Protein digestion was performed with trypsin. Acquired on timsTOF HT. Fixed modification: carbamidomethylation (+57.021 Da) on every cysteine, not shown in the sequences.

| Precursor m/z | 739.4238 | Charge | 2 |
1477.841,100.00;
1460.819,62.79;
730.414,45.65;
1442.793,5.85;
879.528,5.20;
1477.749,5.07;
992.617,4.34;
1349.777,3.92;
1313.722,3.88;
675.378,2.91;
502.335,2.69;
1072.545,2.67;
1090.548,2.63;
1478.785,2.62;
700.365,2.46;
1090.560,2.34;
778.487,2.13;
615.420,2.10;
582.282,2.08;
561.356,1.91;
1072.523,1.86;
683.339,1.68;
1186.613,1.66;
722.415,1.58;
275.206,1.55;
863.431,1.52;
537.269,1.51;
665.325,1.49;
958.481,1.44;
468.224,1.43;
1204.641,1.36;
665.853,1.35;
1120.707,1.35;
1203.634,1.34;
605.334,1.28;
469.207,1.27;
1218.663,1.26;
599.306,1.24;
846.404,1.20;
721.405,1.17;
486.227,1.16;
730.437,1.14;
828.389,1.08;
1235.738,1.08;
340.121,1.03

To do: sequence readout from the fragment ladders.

Charge 2+ and m/z 739.4238 put the neutral mass of the precursor at 1476.833 Da.

The y series goes from the C-terminus, and its starting value is water plus a proton (19.018):
y2 275.206: +256.188 = tentatively K + K
y4 502.335: +227.129 = maybe A + R, or L/I + N, or Q + V; order not shown
y5 615.420: +113.085 = L/I
y6 778.487: +163.067 = Y
y7 879.528: +101.041 = T
y8 992.617: +113.089 = L/I
y9 1120.707: +128.090 = K
y10 1235.738: +115.031 = D
y11 1349.777: +114.039 = N
Gap between the last y ion and the whole peptide (MH+): 128.06 = Q

Take a proton (1.007) as the start and read the b series from the N-terminus:
b? 486.227: +485.220 = an open gap
b? 599.306: +113.079 = L/I
b? 700.365: +101.059 = T
b? 863.431: +163.066 = Y
b? 1090.548: +227.117 = maybe L/I + N, or Q + V; order not shown
b? 1203.634: +113.086 = L/I
Going from the last b ion to the whole peptide (MH+ minus water): 256.20 = tentatively K + K

From b 1090.548, y 502.335 and the neutral mass: 114.04 = N

Partial sequence: QNDKLTYLNL[gap 256.188]. L is written for L/I.

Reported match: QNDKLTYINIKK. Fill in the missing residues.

256.188: KK, 256.190 by calculation
Total: 1476.830 Da calculated, 1476.833 Da from the precursor.

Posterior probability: 99%
Fragment ions: 275.206: y2; 340.121: b3-18; 468.224: b4-18; 469.207: b4-17; 486.227: b4; 502.335: y4; 537.269: b9-17^2; 582.282: b5-17; 599.306: b5; 615.420: y5; 683.339: b6-17; 700.365: b6; 730.414: prec-18^2; 778.487: y6; 846.404: b7-17; 863.431: b7; 879.528: y7; 958.481: b8-18; 992.617: y8; 1072.545: b9-18; 1090.548: b9; 1120.707: y9; 1186.613: b10-17; 1203.634: b10; 1204.641: b10 M+1; 1235.738: y10; 1313.722: b11-18; 1349.777: y11; 1477.841: prec